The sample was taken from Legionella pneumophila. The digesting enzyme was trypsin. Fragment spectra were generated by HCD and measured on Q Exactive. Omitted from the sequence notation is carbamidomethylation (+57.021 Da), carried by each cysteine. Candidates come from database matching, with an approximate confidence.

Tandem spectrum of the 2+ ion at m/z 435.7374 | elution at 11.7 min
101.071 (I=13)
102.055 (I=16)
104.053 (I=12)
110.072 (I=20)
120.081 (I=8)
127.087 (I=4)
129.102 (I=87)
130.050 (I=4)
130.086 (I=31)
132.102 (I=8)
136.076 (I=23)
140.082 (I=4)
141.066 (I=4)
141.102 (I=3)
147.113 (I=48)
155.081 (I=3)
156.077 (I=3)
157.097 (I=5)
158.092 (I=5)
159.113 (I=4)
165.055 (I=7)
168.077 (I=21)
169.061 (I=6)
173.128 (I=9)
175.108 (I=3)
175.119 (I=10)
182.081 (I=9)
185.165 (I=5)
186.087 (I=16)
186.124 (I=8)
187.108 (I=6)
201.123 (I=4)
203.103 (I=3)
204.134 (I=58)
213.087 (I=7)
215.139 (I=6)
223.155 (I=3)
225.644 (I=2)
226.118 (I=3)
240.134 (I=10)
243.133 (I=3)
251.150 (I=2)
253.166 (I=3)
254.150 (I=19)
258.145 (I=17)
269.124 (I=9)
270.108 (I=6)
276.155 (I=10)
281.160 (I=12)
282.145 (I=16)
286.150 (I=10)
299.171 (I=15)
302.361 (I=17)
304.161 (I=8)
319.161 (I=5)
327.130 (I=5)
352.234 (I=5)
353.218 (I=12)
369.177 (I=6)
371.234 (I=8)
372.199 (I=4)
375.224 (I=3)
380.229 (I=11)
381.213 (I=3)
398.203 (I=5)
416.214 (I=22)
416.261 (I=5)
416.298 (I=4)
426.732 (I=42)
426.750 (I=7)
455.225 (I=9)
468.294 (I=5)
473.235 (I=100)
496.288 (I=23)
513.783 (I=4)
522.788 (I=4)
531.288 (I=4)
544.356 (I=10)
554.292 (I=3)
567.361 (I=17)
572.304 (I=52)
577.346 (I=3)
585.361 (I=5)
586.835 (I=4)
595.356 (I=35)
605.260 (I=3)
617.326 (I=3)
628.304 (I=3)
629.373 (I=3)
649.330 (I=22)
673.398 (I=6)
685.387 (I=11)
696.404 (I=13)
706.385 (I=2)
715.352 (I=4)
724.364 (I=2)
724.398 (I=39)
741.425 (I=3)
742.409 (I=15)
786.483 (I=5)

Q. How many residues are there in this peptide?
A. It contains 9 residues.

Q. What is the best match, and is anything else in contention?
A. QGIVGPDGK (99%)

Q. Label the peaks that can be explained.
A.
ion	m/z
y5	473.235
y1-H2O	129.102
y2	204.134
y6	572.304
y1	147.113
p-H2O++	426.732
y8-H2O	724.398
y1-NH3	130.086
y4	416.214
b7-H2O	649.330
b2-H2O	168.077
int VGP	254.150
b3-NH3	282.145
b2	186.087
b3	299.171
y8	742.409
a1	101.071
b3-H2O	281.160
y7	685.387
b4-H2O	380.229
y5-H2O	455.225
y2-H2O	186.124
int PD	213.087
y2-NH3	187.108
int GPD	270.108
int VGPD	369.177
b2-NH3	169.061
int GPDG	327.130
a2	158.092
y4-H2O	398.203
y3	319.161
int VG	157.097
int GP-CO	127.087
b4-NH3	381.213
int GP	155.081
y6-H2O	554.292
b8	724.364

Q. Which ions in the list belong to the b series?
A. b2, b3 and b8.

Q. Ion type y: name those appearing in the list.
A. y1, y2, y3, y4, y5, y6, y7 and y8.

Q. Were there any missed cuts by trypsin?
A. None were missed.

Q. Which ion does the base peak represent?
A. The ion y5 accounts for m/z 473.235: the last 5 residues (GPDGK), charge 1+.